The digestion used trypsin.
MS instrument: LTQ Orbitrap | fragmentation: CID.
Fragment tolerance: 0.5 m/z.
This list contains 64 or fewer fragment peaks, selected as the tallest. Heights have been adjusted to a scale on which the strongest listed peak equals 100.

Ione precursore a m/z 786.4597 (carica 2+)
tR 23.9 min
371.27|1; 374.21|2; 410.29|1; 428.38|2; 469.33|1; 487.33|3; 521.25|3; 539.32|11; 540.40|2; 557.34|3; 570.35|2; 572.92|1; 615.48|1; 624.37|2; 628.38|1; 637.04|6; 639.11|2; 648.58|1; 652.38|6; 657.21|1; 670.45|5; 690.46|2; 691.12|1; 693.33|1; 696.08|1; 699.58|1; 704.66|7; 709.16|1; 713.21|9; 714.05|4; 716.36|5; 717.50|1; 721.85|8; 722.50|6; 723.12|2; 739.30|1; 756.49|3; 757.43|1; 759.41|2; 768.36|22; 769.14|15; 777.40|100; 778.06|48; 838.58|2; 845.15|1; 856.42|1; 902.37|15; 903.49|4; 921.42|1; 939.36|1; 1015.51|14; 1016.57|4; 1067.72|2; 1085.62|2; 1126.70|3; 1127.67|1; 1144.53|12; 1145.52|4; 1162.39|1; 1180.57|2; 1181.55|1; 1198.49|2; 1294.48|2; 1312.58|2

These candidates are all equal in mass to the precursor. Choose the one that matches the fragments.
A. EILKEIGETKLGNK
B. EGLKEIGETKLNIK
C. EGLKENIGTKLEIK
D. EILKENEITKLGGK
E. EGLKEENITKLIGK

B; EGLKEIGETKLNIK. Matched fragment ions of the b and y series: 2 for A, 21 for B, 11 for C, 8 for D and 10 for E.

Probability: 0.99
Peak identities:
mz,ion
487.33,y4
716.36,y6 +TK
902.37,y8 +GE
1015.51,y9 +I
1144.53,y10 +E
637.04,y11^2+ +K
721.85,y13^2+ +GL
557.34,b5
670.45,b6 +I
1085.62,b10
1126.70,y10-18
539.32,b5-18
652.38,b6-18
713.21,b13^2+ or y13-18^2+
777.40,precursor-18^2+
540.40,b5-18 iso1
717.50,y6 iso1
903.49,y8 iso1
1016.57,y9 iso1
1127.67,y10-18 iso1
1145.52,y10 iso1